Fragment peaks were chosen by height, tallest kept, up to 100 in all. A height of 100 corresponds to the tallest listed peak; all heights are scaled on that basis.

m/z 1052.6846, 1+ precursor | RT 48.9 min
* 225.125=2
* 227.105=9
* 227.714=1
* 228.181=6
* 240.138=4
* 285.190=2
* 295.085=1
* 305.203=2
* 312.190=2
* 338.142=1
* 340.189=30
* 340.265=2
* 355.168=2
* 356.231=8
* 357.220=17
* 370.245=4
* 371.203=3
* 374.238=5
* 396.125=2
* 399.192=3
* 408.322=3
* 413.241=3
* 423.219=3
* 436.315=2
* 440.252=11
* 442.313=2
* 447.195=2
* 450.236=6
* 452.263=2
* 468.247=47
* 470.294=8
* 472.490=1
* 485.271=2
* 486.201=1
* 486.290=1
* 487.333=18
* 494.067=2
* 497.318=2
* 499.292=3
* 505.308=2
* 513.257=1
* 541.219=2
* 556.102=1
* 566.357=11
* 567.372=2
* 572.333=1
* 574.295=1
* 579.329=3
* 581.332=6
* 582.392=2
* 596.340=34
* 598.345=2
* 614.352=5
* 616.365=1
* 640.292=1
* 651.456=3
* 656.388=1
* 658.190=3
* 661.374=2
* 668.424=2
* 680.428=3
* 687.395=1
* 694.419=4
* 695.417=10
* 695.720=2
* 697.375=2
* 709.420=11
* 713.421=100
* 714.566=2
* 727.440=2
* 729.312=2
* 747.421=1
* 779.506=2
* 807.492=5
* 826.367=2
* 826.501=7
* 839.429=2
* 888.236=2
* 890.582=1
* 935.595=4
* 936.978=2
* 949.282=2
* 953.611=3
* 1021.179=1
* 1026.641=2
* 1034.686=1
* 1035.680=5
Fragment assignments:
374.24 → y3 +QKV
487.33 → y4 +I
616.37 → y5 +E
713.42 → y6 +P
826.50 → y7 +I
340.27 → b3 +III
566.36 → b5 +PE
807.49 → b7 +IQ
935.60 → b8 +K
356.23 → y3-H2O
470.29 → y4-NH3
598.35 → y5-H2O
695.42 → y6-H2O
779.51 → a7
1034.69 → parent-H2O
1035.68 → parent-NH3
340.19 → internal IPE
370.25 → internal IQK
468.25 → internal PEIQ
499.29 → internal EIQK
596.34 → internal PEIQK
Top hit: IIIPEIQKV
Est. probability: 0.99
Other possibilities: nothing close
Modified residues: none
Monoisotopic mass: 1051.6641 Da
Precursor mass error: +12.5 ppm
Matched intensity: 62%
Bonds covered: 7 of 8
Species: Homo sapiens
Neutral mass: 1051.677 Da
Residues the ladder does not order: none

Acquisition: The sample analysed here came from Homo sapiens. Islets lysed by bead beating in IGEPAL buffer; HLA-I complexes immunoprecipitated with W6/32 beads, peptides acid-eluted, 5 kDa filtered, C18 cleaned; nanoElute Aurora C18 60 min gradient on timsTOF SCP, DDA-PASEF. The sample: material: pancreatic islets; clinical group: non-diabetic donor; treatment: none (untreated); extract: HLA class I-bound peptides (W6/32 immunoprecipitation). No digest: the peptides were measured without adding a protease. The measurements were made on timsTOF SCP.